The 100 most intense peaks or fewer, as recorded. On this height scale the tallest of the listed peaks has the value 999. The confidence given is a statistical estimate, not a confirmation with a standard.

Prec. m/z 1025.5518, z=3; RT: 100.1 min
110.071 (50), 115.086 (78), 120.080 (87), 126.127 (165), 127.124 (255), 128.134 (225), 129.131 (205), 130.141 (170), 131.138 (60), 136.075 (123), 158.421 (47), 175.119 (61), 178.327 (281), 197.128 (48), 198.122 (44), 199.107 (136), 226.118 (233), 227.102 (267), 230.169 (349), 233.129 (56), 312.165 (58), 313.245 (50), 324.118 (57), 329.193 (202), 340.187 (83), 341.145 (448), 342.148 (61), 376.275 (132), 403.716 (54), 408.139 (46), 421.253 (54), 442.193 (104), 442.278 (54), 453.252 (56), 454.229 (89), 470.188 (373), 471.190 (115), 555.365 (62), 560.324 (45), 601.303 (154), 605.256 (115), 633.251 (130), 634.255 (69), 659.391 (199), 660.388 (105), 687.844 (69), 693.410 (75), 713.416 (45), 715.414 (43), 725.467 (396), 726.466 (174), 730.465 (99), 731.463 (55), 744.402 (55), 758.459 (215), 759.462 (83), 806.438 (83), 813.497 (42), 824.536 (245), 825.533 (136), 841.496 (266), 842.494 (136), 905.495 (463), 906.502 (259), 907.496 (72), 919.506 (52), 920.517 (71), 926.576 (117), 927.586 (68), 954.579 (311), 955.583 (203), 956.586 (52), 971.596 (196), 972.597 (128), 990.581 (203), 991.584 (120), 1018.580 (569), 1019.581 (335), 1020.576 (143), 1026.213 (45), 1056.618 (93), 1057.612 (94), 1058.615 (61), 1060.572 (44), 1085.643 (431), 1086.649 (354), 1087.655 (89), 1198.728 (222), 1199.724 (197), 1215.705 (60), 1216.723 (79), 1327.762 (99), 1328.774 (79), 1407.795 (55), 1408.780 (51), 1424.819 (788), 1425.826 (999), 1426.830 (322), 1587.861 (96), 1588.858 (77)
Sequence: VSDK[+229.1629]VM[+15.9949]IPQDEYPEINFVGLLIGPR - confident
Mods: a TMT 6/10/11-plex tag on K4 and oxidation on M6; Chemical formula: C137[13C]4H225N32[15N]O41S; Calculated mass: 3073.6361 Da; Precursor mass error: -0.8 ppm; Species: Homo sapiens; Observed mass: 3073.634 Da; Order not shown by the fragments: V1-K4, P8-Y12, G19-L20, G23-P24
Fragment annotation:
175.119,y1
329.193,y3
442.278,y4
555.365,y5
725.467,y7
824.536,y8
971.596,y9
1085.643,y10
1198.728,y11
1327.762,y12
1424.819,y13
659.391,b4
758.459,b5
905.495,b6
453.252,b6++
1018.580,b7
312.165,y3-NH3
954.579,y9-NH3
1407.795,y13-NH3
841.496,b6-CH4SO
730.465,a5
990.581,a7
198.122,internal PQ-CO
199.107,internal PE-CO
226.118,internal PQ
227.102,internal PE
340.187,internal PEI
341.145,internal PQD
408.139,internal DEY
454.229,internal IPQD
470.188,internal PQDE
560.324,internal SDK[+229.1629]
633.251,internal PQDEY
120.080,F immonium
136.075,Y immonium
230.169,cleaved tag
126.127,reporter
127.124,reporter
128.134,reporter
129.131,reporter
130.141,reporter
131.138,reporter
342.148,internal PQD 13C
471.190,internal PQDE 13C
634.255,internal PQDEY 13C
726.466,y7 13C
731.463,a5 13C
759.462,b5 13C
825.533,y8 13C
842.494,b6-CH4SO 13C
906.502,b6 13C
955.583,y9-NH3 13C
956.586,y9-NH3 13C2
972.597,y9 13C
991.584,a7 13C
1019.581,b7 13C
1020.576,b7 13C2
1086.649,y10 13C
1087.655,y10 13C2
1199.724,y11 13C
1328.774,y12 13C
1425.826,y13 13C
1426.830,y13 13C2

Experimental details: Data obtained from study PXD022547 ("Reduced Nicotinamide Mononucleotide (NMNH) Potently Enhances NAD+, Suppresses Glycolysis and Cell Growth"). Species sampled: Homo sapiens. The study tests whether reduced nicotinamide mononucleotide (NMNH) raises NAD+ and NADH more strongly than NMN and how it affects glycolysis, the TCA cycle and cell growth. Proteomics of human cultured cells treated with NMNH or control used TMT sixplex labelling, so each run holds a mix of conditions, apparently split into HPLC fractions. Recorded for this sample: material: cultured cells. The digestion used trypsin. The instrument was Orbitrap Fusion Lumos, and the fragmentation method was HCD.